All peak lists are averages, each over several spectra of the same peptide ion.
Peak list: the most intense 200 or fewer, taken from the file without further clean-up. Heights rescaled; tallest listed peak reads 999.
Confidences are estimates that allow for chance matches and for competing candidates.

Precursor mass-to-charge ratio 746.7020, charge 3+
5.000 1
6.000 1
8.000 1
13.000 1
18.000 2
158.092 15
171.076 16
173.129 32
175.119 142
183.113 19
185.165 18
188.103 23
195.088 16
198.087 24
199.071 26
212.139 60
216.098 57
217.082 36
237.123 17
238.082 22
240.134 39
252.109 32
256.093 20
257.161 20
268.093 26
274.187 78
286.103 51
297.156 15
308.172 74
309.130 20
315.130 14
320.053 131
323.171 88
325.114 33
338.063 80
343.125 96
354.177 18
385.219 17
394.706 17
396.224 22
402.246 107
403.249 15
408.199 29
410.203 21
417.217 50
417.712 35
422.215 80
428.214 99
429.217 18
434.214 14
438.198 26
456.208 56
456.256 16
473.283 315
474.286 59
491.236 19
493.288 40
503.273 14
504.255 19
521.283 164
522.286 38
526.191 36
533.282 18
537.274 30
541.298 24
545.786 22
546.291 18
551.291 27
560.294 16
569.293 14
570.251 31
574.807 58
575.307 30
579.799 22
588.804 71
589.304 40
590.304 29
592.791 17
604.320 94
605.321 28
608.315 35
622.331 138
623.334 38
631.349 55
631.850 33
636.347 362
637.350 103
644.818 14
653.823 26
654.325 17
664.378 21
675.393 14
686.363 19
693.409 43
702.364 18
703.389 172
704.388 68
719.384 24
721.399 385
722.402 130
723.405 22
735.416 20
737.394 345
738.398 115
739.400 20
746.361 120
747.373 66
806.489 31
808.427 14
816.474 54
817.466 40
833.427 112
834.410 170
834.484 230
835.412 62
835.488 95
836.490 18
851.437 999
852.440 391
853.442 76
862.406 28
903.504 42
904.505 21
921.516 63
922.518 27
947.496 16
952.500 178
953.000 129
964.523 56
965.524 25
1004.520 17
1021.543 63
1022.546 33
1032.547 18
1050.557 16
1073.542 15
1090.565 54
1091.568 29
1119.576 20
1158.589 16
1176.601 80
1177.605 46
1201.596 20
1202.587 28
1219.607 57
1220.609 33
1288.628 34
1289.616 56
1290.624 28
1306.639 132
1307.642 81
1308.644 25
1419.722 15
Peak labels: y1 +R at 175.119, y2 +V at 274.187, y3 +Q at 402.246, y4 +A at 473.283, y5 +Y at 636.347, y6 +T at 737.394, y7 +N at 851.437, y8 +I at 964.523, y9 +G at 1021.543, b3 +LGH at 308.172, b4 +N at 422.215, b5 +V at 521.283, b6 +T at 622.331, b7 +V at 721.399, b8 +I at 834.484, b9 +S at 921.516, b10 +E at 1050.557, y1-NH3 at 158.092, y2-NH3 at 257.161, y3-NH3 at 385.219, y4-NH3 at 456.256, y6-H2O at 719.384, y7-H2O at 833.427, y7-NH3 at 834.410, y7-H2O(2+) at 417.217, y7-NH3(2+) at 417.712, y8-NH3 at 947.496, y9-NH3 at 1004.520, y10-H3PO4 at 1090.565, y10-H3PO4(2+) at 545.786, y11-H3PO4 at 1219.607, y12-H3PO4 at 1306.639, y12-H3PO4(2+) at 653.823, y13-H3PO4 at 1419.722, b5-H2O at 503.273, b5-NH3 at 504.255, b6-H2O at 604.320, b7-H2O at 703.389, b8-H2O at 816.474, b9-H2O at 903.504, b10-H2O at 1032.547, b11-H3PO4 at 1119.576, b11-H3PO4(2+) at 560.294, b12-H3PO4 at 1176.601, b12-H3PO4(2+) at 588.804, b14-H3PO4(2+) at 702.364, a5 at 493.288, a7 at 693.409, a8 at 806.489, NT-CO internal at 188.103, GH internal at 195.088, NT-H2O internal at 198.087, SE-H2O internal at 199.071, NT internal at 216.098, SE internal at 217.082, HN internal at 252.109, GHN internal at 309.130, GHNV internal at 408.199, y3 M+1 at 403.249, y4 M+1 at 474.286, b5 M+1 at 522.286, y10-H3PO4(2+) M+1 at 546.291, b12-H3PO4(2+) M+1 at 589.304, b6-H2O M+1 at 605.321, b6 M+1 at 623.334, y5 M+1 at 637.350, y12-H3PO4(2+) M+1 at 654.325, b7-H2O M+1 at 704.388, b7 M+1 at 722.402, b7 M+2 at 723.405, y6 M+1 at 738.398, y6 M+2 at 739.400, b8-H2O M+1 at 817.466, y7-NH3 M+1 at 835.412, b8 M+1 at 835.488, b8 M+2 at 836.490, y7 M+1 at 852.440, y7 M+2 at 853.442, b9-H2O M+1 at 904.505, b9 M+1 at 922.518, y8 M+1 at 965.524, y9 M+1 at 1022.546, y10-H3PO4 M+1 at 1091.568, b12-H3PO4 M+1 at 1177.605, y11-H3PO4 M+1 at 1220.609, y12-H3PO4 M+1 at 1307.642, y12-H3PO4 M+2 at 1308.644
Rank 1: LGHNVTVISES(ph)GINTYAQVR (99%)
PTMs: phosphorylation on S11
Explained intensity: 75%
Cleavages seen: 17 of 19
Organism: Escherichia coli

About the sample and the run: Sample origin: Escherichia coli. Fragmentation was carried out by HCD.